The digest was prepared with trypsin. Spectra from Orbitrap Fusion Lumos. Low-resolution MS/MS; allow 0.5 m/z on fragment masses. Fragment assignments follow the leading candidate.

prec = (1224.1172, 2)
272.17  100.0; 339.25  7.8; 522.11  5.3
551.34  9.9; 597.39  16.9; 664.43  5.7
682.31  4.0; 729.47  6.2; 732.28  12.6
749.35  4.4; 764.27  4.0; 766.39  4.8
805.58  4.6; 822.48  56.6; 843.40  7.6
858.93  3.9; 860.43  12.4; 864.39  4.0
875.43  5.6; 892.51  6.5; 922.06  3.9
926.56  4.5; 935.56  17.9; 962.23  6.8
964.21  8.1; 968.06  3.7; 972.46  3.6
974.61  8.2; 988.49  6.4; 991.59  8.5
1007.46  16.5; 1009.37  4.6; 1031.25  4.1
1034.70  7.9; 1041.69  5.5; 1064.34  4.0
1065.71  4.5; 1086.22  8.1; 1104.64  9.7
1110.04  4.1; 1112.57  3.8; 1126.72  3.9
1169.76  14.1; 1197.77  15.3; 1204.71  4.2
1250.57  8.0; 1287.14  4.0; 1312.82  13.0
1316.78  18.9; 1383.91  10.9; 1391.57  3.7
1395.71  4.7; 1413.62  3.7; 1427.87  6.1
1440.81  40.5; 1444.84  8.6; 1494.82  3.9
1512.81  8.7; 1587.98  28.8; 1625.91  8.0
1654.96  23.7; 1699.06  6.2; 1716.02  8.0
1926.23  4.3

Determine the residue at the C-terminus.
R, arginine.

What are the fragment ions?
272.17 = y2, 522.11 = b5, 597.39 = y5, 732.28 = b7, 805.58 = y7-17, 822.48 = y7, 843.40 = b8-17, 860.43 = b8, 935.56 = y8, 974.61 = b18(2+), 1007.46 = b9, 1034.70 = y9, 1197.77 = y10, 1250.57 = b12, 1312.82 = y11, 1383.91 = y12, 1395.71 = b13-18, 1413.62 = b13, 1440.81 = y13, 1494.82 = b14-18, 1512.81 = b14, 1587.98 = y14, 1625.91 = b15, 1699.06 = y15-17, 1716.02 = y15, 1926.23 = y17

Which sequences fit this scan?
1) AYGDDPLQFGADYVIPKPLDPR: 99%

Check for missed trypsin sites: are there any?
No, none.

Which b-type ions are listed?
b5, b7, b8, b9, b12, b13, b14, b15 and b18.

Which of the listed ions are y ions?
y2, y5, y7, y8, y9, y10, y11, y12, y13, y14, y15 and y17.

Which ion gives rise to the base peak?
What appears at m/z 272.17 is y2, namely the last 2 residues (PR), charge 1+.